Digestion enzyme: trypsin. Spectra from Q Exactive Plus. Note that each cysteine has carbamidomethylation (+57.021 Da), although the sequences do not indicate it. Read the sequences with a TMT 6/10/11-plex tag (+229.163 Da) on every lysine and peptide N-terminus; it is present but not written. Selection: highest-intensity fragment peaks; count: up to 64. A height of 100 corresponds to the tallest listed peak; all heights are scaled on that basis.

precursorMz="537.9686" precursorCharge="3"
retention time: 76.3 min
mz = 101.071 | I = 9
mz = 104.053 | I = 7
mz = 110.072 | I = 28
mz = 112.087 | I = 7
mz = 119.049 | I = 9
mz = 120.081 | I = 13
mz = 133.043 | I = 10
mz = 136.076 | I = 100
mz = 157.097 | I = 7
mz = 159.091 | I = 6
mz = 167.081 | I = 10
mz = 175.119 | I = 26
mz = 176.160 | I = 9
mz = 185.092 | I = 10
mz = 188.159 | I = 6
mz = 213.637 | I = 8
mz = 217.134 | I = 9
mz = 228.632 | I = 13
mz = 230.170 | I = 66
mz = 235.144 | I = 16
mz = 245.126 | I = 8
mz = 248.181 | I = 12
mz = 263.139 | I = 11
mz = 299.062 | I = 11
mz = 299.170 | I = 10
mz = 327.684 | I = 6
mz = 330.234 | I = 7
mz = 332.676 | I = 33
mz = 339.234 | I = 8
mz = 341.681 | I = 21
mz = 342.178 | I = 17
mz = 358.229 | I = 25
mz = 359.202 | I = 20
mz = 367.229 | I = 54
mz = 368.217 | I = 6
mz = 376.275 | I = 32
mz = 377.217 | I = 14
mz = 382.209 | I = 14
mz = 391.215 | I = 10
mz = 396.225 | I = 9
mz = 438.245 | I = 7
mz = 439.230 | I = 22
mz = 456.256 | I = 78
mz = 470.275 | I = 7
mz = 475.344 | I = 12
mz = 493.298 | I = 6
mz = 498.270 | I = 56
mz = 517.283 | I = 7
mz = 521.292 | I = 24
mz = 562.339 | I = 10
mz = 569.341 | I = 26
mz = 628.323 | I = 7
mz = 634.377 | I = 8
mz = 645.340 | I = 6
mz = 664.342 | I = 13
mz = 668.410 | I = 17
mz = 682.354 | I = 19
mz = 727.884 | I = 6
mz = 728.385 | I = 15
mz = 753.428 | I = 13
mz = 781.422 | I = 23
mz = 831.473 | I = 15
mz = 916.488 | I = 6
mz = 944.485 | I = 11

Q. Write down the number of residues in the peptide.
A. 12 amino acid residues.

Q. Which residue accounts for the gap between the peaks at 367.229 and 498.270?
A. Subtraction gives 131.041, which matches the residue mass of methionine (M) (131.040).

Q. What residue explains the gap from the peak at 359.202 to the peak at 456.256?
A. With a residue mass of 97.053, proline (P) matches the gap of 97.054.

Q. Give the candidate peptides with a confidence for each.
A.
* HMPSVYVLPPSR: 99%

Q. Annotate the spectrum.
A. 104.053 (immonium M), 110.072 (immonium H), 112.087 (immonium R-NH3), 136.076 (immonium Y), 157.097 (internal PS-CO), 167.081 (internal PS-H2O), 175.119 (y1), 185.092 (internal PS), 228.632 (y4^2), 230.170 (tag ion), 235.144 (internal VY-CO), 245.126 (y2-NH3), 263.139 (internal VY), 332.676 (b4-H2O^2), 339.234 (a1), 341.681 (b4^2), 342.178 (y3-NH3), 359.202 (y3), 367.229 (b1), 382.209 (b5-H2O^2), 391.215 (b5^2), 438.245 (y4-H2O), 439.230 (y4-NH3), 456.256 (y4), 470.275 (a2), 498.270 (b2), 569.341 (y5), 664.342 (b4-H2O), 668.410 (y6), 682.354 (b4), 753.428 (a5), 781.422 (b5), 831.473 (y7), 916.488 (a6), 944.485 (b6)

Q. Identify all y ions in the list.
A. y1, y3, y4, y5, y6 and y7.